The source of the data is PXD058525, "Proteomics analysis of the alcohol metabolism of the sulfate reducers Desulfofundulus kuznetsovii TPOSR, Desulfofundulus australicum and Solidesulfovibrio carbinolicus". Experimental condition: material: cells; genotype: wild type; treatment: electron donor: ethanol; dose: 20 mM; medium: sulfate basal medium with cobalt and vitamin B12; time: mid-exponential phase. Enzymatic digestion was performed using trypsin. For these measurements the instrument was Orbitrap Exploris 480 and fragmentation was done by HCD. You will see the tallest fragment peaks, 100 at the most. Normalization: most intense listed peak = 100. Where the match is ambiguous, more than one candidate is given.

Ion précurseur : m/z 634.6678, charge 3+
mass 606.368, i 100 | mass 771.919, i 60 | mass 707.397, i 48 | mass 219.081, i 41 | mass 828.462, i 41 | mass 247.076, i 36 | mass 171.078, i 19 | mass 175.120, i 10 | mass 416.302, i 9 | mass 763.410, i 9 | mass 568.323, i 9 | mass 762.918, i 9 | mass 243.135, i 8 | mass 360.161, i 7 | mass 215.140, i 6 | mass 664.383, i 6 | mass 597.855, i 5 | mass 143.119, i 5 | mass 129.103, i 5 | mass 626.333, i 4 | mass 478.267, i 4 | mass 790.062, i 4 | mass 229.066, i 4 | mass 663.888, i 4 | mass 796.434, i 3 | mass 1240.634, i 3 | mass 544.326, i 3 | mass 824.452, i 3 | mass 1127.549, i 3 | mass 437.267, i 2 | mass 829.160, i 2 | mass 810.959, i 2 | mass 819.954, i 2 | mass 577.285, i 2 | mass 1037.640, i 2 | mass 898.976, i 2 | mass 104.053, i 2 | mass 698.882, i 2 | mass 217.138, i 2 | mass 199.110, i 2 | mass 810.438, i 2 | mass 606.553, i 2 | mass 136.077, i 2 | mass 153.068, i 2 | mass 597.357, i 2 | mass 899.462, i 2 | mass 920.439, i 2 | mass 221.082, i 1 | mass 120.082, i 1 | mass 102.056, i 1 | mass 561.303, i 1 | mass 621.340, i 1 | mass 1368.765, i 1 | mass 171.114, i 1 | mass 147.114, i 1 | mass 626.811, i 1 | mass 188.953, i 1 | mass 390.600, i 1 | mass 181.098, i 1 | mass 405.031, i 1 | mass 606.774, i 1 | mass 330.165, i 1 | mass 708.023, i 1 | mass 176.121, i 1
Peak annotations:
y_1 +R: 175.120
y_3 +IK: 416.302
y_7 2+: 437.267
y_10 2+ +PQI: 606.368
y_11 2+ +D: 663.888
y_12 2+ +S: 707.397
y_13 2+ +E: 771.919
y_14 2+ +L: 828.462
b_2 +DM: 247.076
b_3 +L: 360.161
y_10-H2O 2+: 597.357
y_10-NH3 2+: 597.855
y_12-NH3 2+: 698.882
y_13-H2O 2+: 762.918
y_13-NH3 2+: 763.410
y_14-NH3 2+: 819.954
b_2-H2O: 229.066
a_2: 219.081
internal-LE-CO: 215.140
internal-LE: 243.135
internal-LES: 330.165
imm(E): 102.056
imm(M): 104.053
y_1 iso1: 176.121
Candidate sequences:
1. DMLESDPQISRVDIKR - near certain
Modifications: none
Monoisotopic mass: 1900.9677 Da
Matched intensity: 78%
Backbone bonds with an ion: 8 of 15
Protein match: Disulfide reductase (C3Y92_00565, A0A4P6HJ47)
Location: 568-583
Stretches of unproven order: D1-M2, P7-I9, S10-D13, I14-K15